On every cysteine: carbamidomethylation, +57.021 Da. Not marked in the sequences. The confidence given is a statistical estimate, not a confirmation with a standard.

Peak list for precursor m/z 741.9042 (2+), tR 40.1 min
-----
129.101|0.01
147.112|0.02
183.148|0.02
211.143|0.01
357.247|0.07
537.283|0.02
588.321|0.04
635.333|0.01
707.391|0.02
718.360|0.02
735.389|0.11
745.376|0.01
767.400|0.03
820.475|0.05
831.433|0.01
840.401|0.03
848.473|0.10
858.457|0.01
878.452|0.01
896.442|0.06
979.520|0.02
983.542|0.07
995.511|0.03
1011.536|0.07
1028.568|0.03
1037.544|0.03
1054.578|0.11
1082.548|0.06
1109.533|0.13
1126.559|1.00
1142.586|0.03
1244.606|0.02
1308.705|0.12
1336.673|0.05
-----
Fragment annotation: 147.112: y1 +K | 357.247: y3 +PI | 635.333: y5 +YD | 588.321: b5 | 735.389: b6 +F | 848.473: b7 +I | 1011.536: b8 +Y | 1126.559: b9 +D | 129.101: y1-H2O | 878.452: y7-NH3 | 718.360: b6-NH3 | 1109.533: b9-NH3 | 707.391: a6 | 820.475: a7 | 983.542: a8 | 183.148: internal-PI-CO | 211.143: internal-PI
Proposed sequence: RGFVQFIYDPIK [firm, 99%]
Calculated mass: 1481.8031 Da; Explained intensity: 72%; Source protein: Elongation factor Tu, chloroplastic (PPAR00522_LOCUS3207, A0A6U0UDS7); Order not shown by the fragments: R1-Q5, P10-I11

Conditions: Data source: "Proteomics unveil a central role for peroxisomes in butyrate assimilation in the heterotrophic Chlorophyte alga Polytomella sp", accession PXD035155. Sample source (organism): Polytomella sp. SAG 198.80. Sample details: strain: SAG 198.80; material: cells; medium: HAP medium with acetate (1 gC/L); time: exponential growth phase. Cleavage enzyme: trypsin. Acquired on Q Exactive HF.